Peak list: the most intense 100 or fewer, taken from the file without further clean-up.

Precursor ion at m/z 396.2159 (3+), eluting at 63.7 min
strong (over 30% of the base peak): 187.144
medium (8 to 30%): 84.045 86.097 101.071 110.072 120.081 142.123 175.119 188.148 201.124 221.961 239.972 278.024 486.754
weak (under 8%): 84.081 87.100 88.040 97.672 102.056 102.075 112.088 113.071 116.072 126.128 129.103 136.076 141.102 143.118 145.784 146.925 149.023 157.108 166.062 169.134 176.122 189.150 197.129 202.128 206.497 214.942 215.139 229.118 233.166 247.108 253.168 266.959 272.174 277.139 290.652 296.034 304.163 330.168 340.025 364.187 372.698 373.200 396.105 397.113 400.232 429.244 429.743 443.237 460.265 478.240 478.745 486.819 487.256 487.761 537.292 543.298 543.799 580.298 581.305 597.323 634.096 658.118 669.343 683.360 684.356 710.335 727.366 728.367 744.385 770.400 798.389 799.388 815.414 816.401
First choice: TIDIFHRER (near certain)
Formula: C52H83N17O15; Theoretical neutral mass: 1185.6255 Da; Precursor mass error: +0.3 ppm; Share of listed intensity explained: 68%; Bonds covered: 8 of 8; From protein: Uncharacterized protein (LtaPh_0700700, A0A640K9E5); Location: 206-214; Organism: Leishmania tarentolae; Neutral mass: 1185.626 Da
Fragment annotation: 187.144 a2, 86.097 imm(L/I), 201.124 internal ID-CO, 175.119 y1, 486.754 y7 2+, 110.072 imm(H), 84.045 imm(E-H2O), 120.081 imm(F), 188.148 a2 13C, 487.256 y7 2+ 13C, 215.139 b2, 229.118 internal ID, 580.298 y4-NH3, 429.244 y6 2+, 112.088 imm(R-NH3), 443.237 y3-NH3, 429.743 y6 2+ 13C, 372.698 y5 2+, 543.298 y8 2+, 543.799 y8 2+ 13C, 202.128 internal ID-CO 13C, 478.240 y7-NH3 2+, 304.163 y2, 157.108 y1-H2O, 744.385 y5, 478.745 y7-NH3 2+ 13C, 197.129 b2-H2O, 597.323 y4, 581.305 y4-NH3 13C, 487.761 y7 2+ 13C2, 373.200 y5 2+ 13C, 102.056 imm(E), 330.168 b3, 290.652 y4-NH3 2+, 87.100 imm(L/I) 13C, 460.265 y3, 88.040 imm(D), 176.122 y1 13C, 364.187 b6 2+, 189.150 a2 13C2

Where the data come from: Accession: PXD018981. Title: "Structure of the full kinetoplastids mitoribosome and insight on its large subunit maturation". Organisms in this study: Leishmania tarentolae and Trypanosoma cruzi cruzi. Enzyme: trypsin. Acquisition was done on Q Exactive.